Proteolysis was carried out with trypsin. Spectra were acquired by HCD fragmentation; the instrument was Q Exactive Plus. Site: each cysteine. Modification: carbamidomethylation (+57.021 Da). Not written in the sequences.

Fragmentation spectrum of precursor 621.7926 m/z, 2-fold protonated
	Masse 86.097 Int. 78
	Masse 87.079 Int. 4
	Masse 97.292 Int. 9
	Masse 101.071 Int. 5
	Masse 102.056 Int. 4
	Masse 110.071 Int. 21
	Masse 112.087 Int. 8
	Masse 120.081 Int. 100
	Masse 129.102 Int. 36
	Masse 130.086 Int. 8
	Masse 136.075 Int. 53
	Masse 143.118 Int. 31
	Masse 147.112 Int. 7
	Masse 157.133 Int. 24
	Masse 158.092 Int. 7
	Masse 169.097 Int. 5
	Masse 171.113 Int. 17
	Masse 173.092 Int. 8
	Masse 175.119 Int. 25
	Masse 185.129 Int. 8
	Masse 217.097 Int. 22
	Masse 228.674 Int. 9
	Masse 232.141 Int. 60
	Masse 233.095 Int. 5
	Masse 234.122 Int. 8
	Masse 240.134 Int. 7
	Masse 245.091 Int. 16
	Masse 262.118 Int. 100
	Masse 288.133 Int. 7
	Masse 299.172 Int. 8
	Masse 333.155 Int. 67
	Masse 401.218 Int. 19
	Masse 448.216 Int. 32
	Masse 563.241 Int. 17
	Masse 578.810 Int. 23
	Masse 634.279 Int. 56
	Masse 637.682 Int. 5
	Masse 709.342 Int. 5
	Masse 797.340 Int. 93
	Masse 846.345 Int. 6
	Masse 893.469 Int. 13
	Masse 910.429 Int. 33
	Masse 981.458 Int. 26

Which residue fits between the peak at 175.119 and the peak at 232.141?
A gap of 57.022 fits glycine (G), residue mass 57.021.

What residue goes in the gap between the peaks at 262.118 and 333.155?
The spacing comes out at 71.037. That corresponds to alanine (A), residue mass 71.037.

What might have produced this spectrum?
FNALYADTDGR, probability 99%

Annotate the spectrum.
86.097 -> immonium L/I | 112.087 -> immonium R-17 | 120.081 -> immonium F | 136.075 -> immonium Y | 157.133 -> internal AL-28 | 158.092 -> y1-17 | 175.119 -> y1 | 185.129 -> internal AL | 232.141 -> y2 | 234.122 -> a2 | 245.091 -> b2-17 | 262.118 -> b2 | 299.172 -> internal NAL | 333.155 -> b3 | 448.216 -> y4 | 563.241 -> y5 | 634.279 -> y6 | 797.340 -> y7 | 910.429 -> y8 | 981.458 -> y9

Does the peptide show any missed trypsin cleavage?
Missed cleavages: none.

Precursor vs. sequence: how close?
The expected m/z is 621.7911, making the error +2.4 ppm.